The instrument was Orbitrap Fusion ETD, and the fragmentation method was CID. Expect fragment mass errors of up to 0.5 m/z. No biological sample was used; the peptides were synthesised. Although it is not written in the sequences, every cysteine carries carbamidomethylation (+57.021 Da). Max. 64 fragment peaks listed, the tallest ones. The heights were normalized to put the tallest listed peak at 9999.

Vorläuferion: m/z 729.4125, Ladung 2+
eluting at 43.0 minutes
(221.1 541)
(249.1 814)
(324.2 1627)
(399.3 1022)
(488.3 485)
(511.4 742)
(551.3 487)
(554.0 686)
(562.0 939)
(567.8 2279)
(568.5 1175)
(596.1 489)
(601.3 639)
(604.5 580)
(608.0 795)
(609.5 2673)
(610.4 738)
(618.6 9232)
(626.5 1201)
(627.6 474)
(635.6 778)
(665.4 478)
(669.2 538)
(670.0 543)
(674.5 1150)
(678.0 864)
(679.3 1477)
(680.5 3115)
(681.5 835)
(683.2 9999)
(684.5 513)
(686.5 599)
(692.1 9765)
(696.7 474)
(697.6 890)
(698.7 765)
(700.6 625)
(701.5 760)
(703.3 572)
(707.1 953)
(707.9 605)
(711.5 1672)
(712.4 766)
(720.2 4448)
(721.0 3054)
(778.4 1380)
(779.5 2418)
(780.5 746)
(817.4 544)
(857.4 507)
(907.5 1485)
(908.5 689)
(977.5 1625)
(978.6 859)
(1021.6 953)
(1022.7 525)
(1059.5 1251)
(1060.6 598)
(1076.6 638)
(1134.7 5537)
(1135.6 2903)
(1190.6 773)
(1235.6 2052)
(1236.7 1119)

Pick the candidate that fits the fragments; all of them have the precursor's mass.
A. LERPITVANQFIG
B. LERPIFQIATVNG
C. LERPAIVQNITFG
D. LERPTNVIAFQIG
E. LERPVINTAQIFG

C, sequence LERPAIVQNITFG. How many b and y ions match? 7 for A, 5 for B, 17 for C, 6 for D and 8 for E.

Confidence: 99%
Peak annotations:
324.2 y3
399.3 b3
551.3 y5
618.6 b11(2+)
679.3 y6
680.5 b6
681.5 b6 13C
692.1 b12(2+)
720.2 precursor-H2O(2+)
778.4 y7
779.5 b7
780.5 b7 13C
907.5 b8
908.5 b8 13C
1021.6 b9
1022.7 b9 13C
1059.5 y10
1060.6 y10 13C
1134.7 b10
1135.6 b10 13C
1235.6 b11
1236.7 b11 13C